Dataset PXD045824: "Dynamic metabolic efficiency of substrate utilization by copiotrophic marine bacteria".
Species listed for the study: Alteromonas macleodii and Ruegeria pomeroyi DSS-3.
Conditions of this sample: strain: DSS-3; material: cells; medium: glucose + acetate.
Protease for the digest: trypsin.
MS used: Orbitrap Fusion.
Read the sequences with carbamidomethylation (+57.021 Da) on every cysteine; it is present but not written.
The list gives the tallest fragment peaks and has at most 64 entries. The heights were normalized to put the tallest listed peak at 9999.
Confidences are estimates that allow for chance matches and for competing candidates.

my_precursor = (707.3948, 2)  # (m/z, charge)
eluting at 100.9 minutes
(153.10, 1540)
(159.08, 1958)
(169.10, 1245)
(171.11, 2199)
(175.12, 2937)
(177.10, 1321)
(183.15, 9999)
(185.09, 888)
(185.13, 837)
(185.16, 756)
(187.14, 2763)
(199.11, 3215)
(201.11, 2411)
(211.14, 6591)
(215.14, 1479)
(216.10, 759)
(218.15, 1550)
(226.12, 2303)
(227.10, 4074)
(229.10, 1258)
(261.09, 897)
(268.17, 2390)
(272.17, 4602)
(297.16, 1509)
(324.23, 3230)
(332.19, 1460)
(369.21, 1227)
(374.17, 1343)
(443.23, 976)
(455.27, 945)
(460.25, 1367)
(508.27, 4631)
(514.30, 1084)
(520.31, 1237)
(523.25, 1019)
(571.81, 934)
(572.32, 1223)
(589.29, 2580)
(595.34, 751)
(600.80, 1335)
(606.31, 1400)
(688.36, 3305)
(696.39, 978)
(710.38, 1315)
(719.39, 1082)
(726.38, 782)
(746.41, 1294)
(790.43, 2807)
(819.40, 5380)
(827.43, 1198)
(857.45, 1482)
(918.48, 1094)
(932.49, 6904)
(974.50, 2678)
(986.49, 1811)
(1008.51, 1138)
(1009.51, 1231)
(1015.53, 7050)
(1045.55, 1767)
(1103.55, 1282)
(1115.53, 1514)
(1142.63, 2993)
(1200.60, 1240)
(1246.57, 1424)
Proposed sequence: TGLPILMVEQNAK
Certainty: 99%
Lower-ranked matches: none
PTMs: none | Theoretical neutral mass: 1412.7697 Da | Mass error: +3.8 ppm | Matched intensity: 28% | Bond coverage: 10 of 12 | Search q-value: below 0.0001 | Source protein: Branched-chain amino acid ABC transporter, ATP-binding protein (SPO1937, Q5LS33) | Location: 225-237 | Protein's organism: Ruegeria pomeroyi | Observed mass: 1412.775 Da
Peak labels: {"159.08": "b2", "218.15": "y2", "268.17": "GLP internal", "324.23": "LPI internal", "332.19": "y3", "369.21": "b4", "443.23": "y4-17", "455.27": "PILM internal", "460.25": "y4", "571.81": "y10^2+", "572.32": "y10^2+ M+1", "589.29": "y5", "688.36": "y6", "819.40": "y7", "932.49": "y8", "1142.63": "y10"}
Apparently also in the isolation window: LTPEFMTYTLAK [z=2] - b2 215.14, y5 595.34, y6 696.39, y7 827.43, y8 974.50, y9 1103.55, y10 1200.60